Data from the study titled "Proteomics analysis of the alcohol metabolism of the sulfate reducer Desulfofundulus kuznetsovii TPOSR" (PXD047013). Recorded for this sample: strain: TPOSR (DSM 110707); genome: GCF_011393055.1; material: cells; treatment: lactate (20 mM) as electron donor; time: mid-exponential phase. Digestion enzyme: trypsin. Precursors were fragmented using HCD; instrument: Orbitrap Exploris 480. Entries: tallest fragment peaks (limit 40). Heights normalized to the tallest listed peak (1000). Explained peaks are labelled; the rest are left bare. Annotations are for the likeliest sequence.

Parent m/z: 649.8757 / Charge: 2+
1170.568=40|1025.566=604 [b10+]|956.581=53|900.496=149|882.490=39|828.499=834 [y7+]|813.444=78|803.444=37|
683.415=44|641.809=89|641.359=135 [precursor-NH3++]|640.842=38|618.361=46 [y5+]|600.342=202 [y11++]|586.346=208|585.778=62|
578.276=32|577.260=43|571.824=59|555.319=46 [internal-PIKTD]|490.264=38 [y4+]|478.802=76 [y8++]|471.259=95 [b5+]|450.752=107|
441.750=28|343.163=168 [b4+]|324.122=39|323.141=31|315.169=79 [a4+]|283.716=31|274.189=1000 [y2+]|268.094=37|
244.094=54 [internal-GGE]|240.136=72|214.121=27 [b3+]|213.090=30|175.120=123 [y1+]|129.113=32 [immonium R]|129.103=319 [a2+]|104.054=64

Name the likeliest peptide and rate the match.
VGGEKPIKTDVR
How sure: 99%